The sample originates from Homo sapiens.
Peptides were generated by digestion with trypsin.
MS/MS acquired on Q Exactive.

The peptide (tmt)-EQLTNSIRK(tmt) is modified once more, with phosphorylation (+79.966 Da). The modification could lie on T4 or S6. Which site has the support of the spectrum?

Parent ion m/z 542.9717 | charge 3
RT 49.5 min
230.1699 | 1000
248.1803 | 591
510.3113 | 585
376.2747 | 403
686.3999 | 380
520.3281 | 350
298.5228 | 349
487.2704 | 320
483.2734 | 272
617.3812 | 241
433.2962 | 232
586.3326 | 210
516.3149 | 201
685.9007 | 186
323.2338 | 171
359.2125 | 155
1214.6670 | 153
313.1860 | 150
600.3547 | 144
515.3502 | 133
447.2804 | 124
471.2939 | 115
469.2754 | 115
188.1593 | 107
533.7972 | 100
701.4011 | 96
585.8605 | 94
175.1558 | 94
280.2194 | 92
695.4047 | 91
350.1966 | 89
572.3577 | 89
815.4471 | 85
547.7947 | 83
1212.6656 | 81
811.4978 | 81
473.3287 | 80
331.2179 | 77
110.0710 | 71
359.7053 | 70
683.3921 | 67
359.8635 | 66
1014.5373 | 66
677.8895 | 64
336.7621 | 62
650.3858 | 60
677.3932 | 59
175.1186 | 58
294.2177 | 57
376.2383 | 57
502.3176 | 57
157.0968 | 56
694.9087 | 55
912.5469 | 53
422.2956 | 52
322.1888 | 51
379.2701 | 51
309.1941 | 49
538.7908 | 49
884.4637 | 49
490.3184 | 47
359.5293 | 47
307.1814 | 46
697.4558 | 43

S6 is the modified position, so the peptide reads (tmt)-EQLTNS(ph)IRK(tmt). b4 at 701.4011 and b5 at 815.4471 will fit S6 but will not fit T4.

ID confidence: confident
Assignments:
230.1699 → tag ion
323.2338 → y3^2
331.2179 → a1
359.2125 → b1
376.2747 → y1
487.2704 → b2
510.3113 → prec-H3PO4^3
515.3502 → y2-NH3
572.3577 → a3
585.8605 → y8-H3PO4^2
600.3547 → b3
683.3921 → b4-H2O
701.4011 → b4
815.4471 → b5
884.4637 → b6-H3PO4